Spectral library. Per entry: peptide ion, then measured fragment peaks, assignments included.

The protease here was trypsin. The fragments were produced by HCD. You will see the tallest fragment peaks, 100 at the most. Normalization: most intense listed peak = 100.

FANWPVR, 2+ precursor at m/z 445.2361
1) 70.066:6 immonium P
2) 72.081:2 immonium V
3) 73.047:4
4) 86.097:14
5) 87.056:8 immonium N
6) 89.060:3
7) 91.058:18
8) 92.295:1
9) 104.053:2
10) 110.071:4
11) 112.087:1 immonium R-NH3
12) 120.081:100 immonium F
13) 130.065:4
14) 133.086:3
15) 136.075:5
16) 149.045:2
17) 152.070:2
18) 157.133:2
19) 158.092:3 y1-NH3
20) 159.091:6 immonium W
21) 167.055:13
22) 169.133:3 internal PV-CO
23) 175.119:18 y1
24) 186.087:2 internal AN
25) 187.144:1
26) 191.117:26 a2
27) 197.128:3 internal PV
28) 199.180:1
29) 207.076:1
30) 219.112:13 b2
31) 223.063:2
32) 225.043:4
33) 244.155:1
34) 256.107:2
35) 257.160:2 y2-NH3
36) 273.134:6 internal NW-CO
37) 274.187:1 y2
38) 284.102:1
39) 284.171:1
40) 301.129:2 internal NW
41) 319.157:2
42) 327.671:1 y5-NH3(2+)
43) 333.154:3 b3
44) 341.015:2
45) 342.996:3
46) 354.212:9 y3-NH3
47) 359.027:32
48) 363.190:1 y6-NH3(2+)
49) 371.239:24 y3
50) 522.285:1
51) 540.292:2 y4-NH3
52) 557.318:7 y4
53) 654.332:3 y5-NH3
54) 671.360:14 y5
55) 725.371:2 y6-NH3
56) 742.395:7 y6
Est. probability: 0.99

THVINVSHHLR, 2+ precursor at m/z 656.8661
1) 92.299:4
2) 95.826:1
3) 108.056:1
4) 108.397:2
5) 110.072:16 immonium H
6) 119.397:1
7) 119.405:2
8) 122.072:4
9) 129.102:1
10) 138.066:2
11) 150.066:3
12) 166.061:8
13) 167.093:15
14) 175.119:10 y1
15) 178.061:1
16) 185.165:2 internal VI-CO
17) 195.088:24
18) 204.077:3
19) 209.140:9 internal HV-CO
20) 211.119:8 a2
21) 213.159:1 internal VI
22) 221.103:6 b2-H2O
23) 222.087:16
24) 237.134:7 internal HV
25) 239.078:1
26) 239.114:100 b2
27) 251.151:2 internal HL
28) 288.203:4 y2
29) 320.172:5 b3-H2O
30) 327.202:1 internal VIN
31) 332.207:1
32) 338.182:50 b3
33) 408.235:4 y3-NH3
34) 425.261:4 y3
35) 431.736:1 y7(2+)
36) 451.266:4 b4
37) 488.278:4 y8(2+)
38) 538.307:1
39) 562.322:6 y4
40) 565.308:3 b5
41) 606.339:3 y10(2+)
42) 632.331:4 y5-NH3
43) 649.354:14 y5
44) 688.352:3
45) 748.418:8 y6
46) 759.425:1
47) 802.429:1
48) 845.436:4 y7-NH3
49) 862.463:33 y7
50) 915.523:1
51) 958.515:5 y8-NH3
52) 975.548:50 y8
53) 986.510:2
54) 1057.586:4 y9-NH3
55) 1074.615:41 y9
Est. probability: 0.99

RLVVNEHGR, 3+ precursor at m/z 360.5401
1) 75.026:26
2) 84.044:24 immonium E-H2O
3) 84.080:33
4) 85.101:4
5) 86.096:43 immonium L/I
6) 87.055:32 immonium N
7) 88.039:13
8) 90.948:3
9) 92.249:11
10) 93.036:42
11) 95.032:16
12) 95.060:5
13) 97.028:3
14) 100.075:4
15) 102.054:37 immonium E
16) 105.069:11
17) 110.071:100 immonium H
18) 111.116:4
19) 112.050:5
20) 112.086:15 immonium R-NH3
21) 115.086:10
22) 116.070:8
23) 118.085:3
24) 120.080:3
25) 129.064:3
26) 129.101:27
27) 130.085:3
28) 136.074:13
29) 140.142:13
30) 147.111:10
31) 151.023:9
32) 153.071:12
33) 154.085:12
34) 156.076:4
35) 157.107:8 y1-H2O
36) 157.607:3
37) 158.090:4 y1-NH3
38) 159.968:4
39) 169.033:47
40) 172.095:8
41) 173.077:3
42) 173.127:3
43) 175.117:32 y1
44) 183.147:5
45) 185.102:20 y3(2+)
46) 186.122:3
47) 195.086:3
48) 197.127:5
49) 201.121:3
50) 207.030:3
51) 211.059:23
52) 211.077:3
53) 211.142:4
54) 215.086:10
55) 223.061:93
56) 224.062:11
57) 225.041:19
58) 225.168:8
59) 229.214:3
60) 230.111:4
61) 232.138:55 y2
62) 240.617:10 y4-H2O(2+)
63) 241.072:85
64) 242.195:3 a2
65) 243.051:3
66) 244.163:3
67) 246.131:3
68) 249.094:5
69) 253.163:3 b2-NH3
70) 270.190:17 b2
71) 271.261:18
72) 280.610:3
73) 285.076:45
74) 289.105:4
75) 289.618:3
76) 307.006:10
77) 322.512:3
78) 327.163:11
79) 341.262:27 a3
80) 352.170:4 y3-NH3
81) 354.862:5 parent-NH3(3+)
82) 355.533:4
83) 369.195:31 y3
84) 369.257:60 b3
85) 379.179:4
86) 411.758:3
87) 440.329:13 a4
88) 468.324:27 b4
89) 480.226:9 y4-H2O
90) 485.349:3
91) 498.234:10 y4
92) 508.221:4
93) 554.374:4 a5
94) 582.365:18 b5
95) 595.251:3 y5-NH3
96) 612.278:14 y5
97) 623.244:9
98) 625.336:3
99) 683.409:4 a6
100) 711.407:3 b6
Est. probability: 0.99

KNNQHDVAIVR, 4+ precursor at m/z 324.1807
1) 92.294:2
2) 92.300:5
3) 101.060:1
4) 101.071:2 immonium Q
5) 101.108:1 a1
6) 102.055:1
7) 110.072:31 immonium H
8) 110.079:2
9) 112.087:4 immonium R-NH3
10) 113.072:1 b2-H2O(2+)
11) 115.076:1
12) 115.087:3
13) 116.071:7
14) 129.102:21
15) 130.098:2
16) 140.143:1
17) 142.098:10
18) 152.997:2
19) 157.109:1 y1-H2O
20) 157.134:1
21) 158.093:13 y1-NH3
22) 175.119:62 y1
23) 179.049:2
24) 182.129:1
25) 183.113:2
26) 185.104:1
27) 185.165:6 internal IV-CO
28) 187.108:4
29) 187.144:4
30) 194.140:1 y3(2+)
31) 213.160:1 internal IV
32) 215.140:1
33) 226.119:2 b2-NH3
34) 229.094:1 internal NN
35) 239.150:4
36) 243.146:1 b2
37) 249.098:1
38) 253.093:5 internal HD
39) 256.177:1 y2-H2O
40) 257.161:10 y2-NH3
41) 258.790:1
42) 274.157:2
43) 274.188:88 y2
44) 274.218:2
45) 289.145:9
46) 294.630:1
47) 297.659:12
48) 303.143:5 b5-NH3(2+)
49) 311.656:11 b5(2+)
50) 320.680:3
51) 331.212:1
52) 333.178:11
53) 346.662:1
54) 348.165:1
55) 351.650:2
56) 352.103:1
57) 352.145:4
58) 352.235:1
59) 360.167:1 b6-H2O(2+)
60) 360.657:37 b6-NH3(2+)
61) 369.170:100 b6(2+)
62) 369.238:1
63) 381.151:1 internal QHD
64) 382.177:2
65) 387.271:34 y3
66) 395.698:2
67) 396.196:7
68) 404.707:14
69) 410.192:5 b7-NH3(2+)
70) 418.703:13 b7(2+)
71) 423.202:2 internal HDVA
72) 434.165:1
73) 440.227:2
74) 445.709:1 b8-NH3(2+)
75) 451.192:2
76) 454.224:2 b8(2+)
77) 458.308:3 y4
78) 468.219:4 b4-NH3
79) 485.249:2 b4
80) 495.193:3 internal NQHD
81) 503.295:4
82) 504.287:1
83) 528.251:2
84) 592.213:5
85) 609.239:13
86) 620.202:3
87) 622.303:2 b5
88) 666.289:1
89) 708.301:1
90) 720.307:2 b6-NH3
91) 737.331:13 b6
Est. probability: 0.99